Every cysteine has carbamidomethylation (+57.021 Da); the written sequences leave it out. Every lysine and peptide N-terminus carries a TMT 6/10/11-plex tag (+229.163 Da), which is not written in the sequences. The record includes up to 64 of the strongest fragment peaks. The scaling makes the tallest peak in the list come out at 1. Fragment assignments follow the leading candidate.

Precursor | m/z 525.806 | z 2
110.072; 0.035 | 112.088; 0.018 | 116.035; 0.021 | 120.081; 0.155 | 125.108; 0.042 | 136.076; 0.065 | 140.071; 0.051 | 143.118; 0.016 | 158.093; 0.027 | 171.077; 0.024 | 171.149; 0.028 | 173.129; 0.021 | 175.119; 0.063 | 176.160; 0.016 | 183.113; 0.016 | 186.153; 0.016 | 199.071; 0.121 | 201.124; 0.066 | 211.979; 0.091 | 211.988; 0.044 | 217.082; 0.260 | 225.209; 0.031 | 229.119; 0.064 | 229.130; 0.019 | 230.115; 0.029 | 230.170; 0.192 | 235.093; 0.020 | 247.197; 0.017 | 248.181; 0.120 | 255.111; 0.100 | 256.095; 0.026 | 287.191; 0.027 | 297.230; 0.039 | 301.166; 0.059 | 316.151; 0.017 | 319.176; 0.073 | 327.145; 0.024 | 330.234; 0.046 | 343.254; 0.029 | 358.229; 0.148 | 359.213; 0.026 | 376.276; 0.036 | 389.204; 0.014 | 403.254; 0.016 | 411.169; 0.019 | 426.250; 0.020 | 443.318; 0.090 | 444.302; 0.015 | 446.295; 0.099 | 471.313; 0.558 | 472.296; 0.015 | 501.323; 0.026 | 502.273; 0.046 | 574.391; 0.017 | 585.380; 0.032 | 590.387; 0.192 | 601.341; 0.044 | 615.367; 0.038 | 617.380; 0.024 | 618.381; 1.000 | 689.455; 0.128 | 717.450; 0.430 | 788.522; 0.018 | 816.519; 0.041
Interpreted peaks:
120.081 → immonium F
201.124 → int(VE-CO)
217.082 → y2-H2O
229.119 → int(VE)
230.170 → whole tag
235.093 → y2
287.191 → b1
316.151 → y3-H2O
330.234 → a2
358.229 → b2
443.318 → a3
471.313 → b3
590.387 → a4
618.381 → b4
689.455 → a5
717.450 → b5
788.522 → a6
816.519 → b6
Match: GALFVVES, 99%
Modified residues: only the fixed ones | Chemical formula: C46[13C]4H80N9[15N]O14 | Monoisotopic mass: 1049.5960 Da | Explained intensity: 66% | Bond coverage: 6 of 7 | From protein: Pentapeptide repeat (Synpcc7942_0415, Q31R72) | Neutral mass: 1049.597 Da

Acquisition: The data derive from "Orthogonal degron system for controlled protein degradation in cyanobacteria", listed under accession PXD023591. Sample species: Synechococcus elongatus PCC 7942 = FACHB-805. Sample details: strain: PCC 7942; method: TMT labelling, nanoLC-MS/MS Q Exactive HF-X, HCD DDA; mixed conditions: uninduced, 2 h induced, 4 h induced degron system (3 replicates each). Protease for the digest: trypsin.